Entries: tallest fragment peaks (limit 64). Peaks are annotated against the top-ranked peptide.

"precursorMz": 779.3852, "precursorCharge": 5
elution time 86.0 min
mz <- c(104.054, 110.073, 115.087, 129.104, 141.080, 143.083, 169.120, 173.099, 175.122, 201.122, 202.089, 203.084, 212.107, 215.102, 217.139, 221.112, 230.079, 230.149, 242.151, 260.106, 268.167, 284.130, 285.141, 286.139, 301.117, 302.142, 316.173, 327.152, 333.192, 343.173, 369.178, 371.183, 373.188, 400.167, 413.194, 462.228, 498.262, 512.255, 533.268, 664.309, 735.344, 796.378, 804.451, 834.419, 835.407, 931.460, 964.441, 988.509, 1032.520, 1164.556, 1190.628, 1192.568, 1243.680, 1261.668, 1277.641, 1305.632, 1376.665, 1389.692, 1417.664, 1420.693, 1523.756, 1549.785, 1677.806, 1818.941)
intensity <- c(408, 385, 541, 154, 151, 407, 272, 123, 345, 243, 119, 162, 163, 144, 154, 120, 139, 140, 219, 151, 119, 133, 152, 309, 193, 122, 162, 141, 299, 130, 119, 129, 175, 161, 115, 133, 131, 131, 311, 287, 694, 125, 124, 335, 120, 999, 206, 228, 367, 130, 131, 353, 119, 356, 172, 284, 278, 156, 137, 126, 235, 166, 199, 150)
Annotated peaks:
y1 +R	175.122
y3 +GT	333.192
y4 +E	462.228
y5 +A	533.268
y6 +M	664.309
y7 +A	735.344
y8 +V	834.419
y9 +P	931.460
y10 +T	1032.520
y12 +TK	1261.668
y13 +D	1376.665
y14 +F	1523.756
b2 +AA	143.083
y21-H2O++	1192.568
y25-H2O++	1417.664
a2	115.087
AM internal	203.084
ND internal	230.079
TK internal	230.149
LGA internal	242.151
GAM internal	260.106
PVA internal	268.167
DLG internal	286.139
AND internal	301.117
LGAM internal	373.188
imm M	104.054
imm H	110.073
Top hit: AAANDLGAMLIYEASRDLEVEHFDTKTPVAMAEGTR - 0.90
Mods: none | Elemental formula: C167H266N46O57S2 | Calculated mass: 3891.8771 Da | Precursor mass error: +3.2 ppm | Matched intensity: 60% | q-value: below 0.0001 | Protein match: Uracil phosphoribosyltransferase (upp, P58998) | Order not shown by the fragments: A3-H22, T25-K26, G34-T35

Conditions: The sample was obtained from Corynebacterium glutamicum ATCC 13032. Conditions of this sample: strain: ATCC 13032; genotype: wild type; material: cells; medium: glucose minimal medium; time: late exponential phase; treatment: regular iron; dose: 36 µM iron. Proteins were digested with trypsin. Which instrument? TripleTOF 6600.